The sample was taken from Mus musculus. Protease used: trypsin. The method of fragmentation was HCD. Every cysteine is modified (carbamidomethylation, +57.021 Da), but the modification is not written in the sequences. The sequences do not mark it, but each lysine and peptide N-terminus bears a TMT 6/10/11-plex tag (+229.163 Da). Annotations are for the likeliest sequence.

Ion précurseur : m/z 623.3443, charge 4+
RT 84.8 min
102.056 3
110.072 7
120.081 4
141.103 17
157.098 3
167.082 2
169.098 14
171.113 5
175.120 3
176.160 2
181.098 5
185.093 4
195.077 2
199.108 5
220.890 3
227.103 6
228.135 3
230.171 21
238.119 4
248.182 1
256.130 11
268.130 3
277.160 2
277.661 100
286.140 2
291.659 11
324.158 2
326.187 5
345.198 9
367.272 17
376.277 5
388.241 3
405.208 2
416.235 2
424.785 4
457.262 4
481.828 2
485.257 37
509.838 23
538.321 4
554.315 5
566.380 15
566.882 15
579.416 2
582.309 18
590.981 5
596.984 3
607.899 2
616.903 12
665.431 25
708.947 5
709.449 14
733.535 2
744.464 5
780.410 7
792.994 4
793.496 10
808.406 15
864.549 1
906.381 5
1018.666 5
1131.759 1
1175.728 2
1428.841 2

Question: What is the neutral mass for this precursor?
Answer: A neutral mass of 2489.348 Da follows from (m/z − 1.00728) × 4.

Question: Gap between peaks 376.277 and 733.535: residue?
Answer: Peak-to-peak difference 357.258; matches lysine (K) with a TMT 6/10/11-plex tag, residue mass 357.258.

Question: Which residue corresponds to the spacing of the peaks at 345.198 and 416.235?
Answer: The observed gap, 71.037, agrees with the residue mass of alanine (A), 71.037.

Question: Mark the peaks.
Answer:
m/z 102.06: immonium E
m/z 230.17: tag ion
m/z 238.12: internal PAS-H2O
m/z 256.13: internal PAS
m/z 268.13: internal SPT-H2O
m/z 286.14: internal SPT
m/z 324.16: internal PPE
m/z 345.20: b1
m/z 367.27: y2++
m/z 376.28: y1
m/z 388.24: a2
m/z 416.24: b2
m/z 424.79: y3++
m/z 485.26: b3-H3PO4
m/z 509.84: y5++
m/z 566.38: y6++
m/z 566.88: y6++ isotope
m/z 582.31: b4-H3PO4
m/z 607.90: y7-H2O++
m/z 616.90: y7++
m/z 665.43: y8++
m/z 708.95: y9++
m/z 733.54: y2
m/z 744.46: y10++
m/z 792.99: y11++
m/z 808.41: b6-H3PO4
m/z 906.38: b6
m/z 1018.67: y5
m/z 1131.76: y6

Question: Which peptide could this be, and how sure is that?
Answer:
#1 DAS[Phospho]PPEPASPTIGLDKK: near certain, 99%

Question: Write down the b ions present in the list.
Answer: b1, b2 and b6.

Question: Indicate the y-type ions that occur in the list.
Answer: y1, y2, y3, y5, y6, y7, y8, y9, y10 and y11.

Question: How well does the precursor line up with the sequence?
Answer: Calculated m/z: 623.3420; error: +3.8 ppm.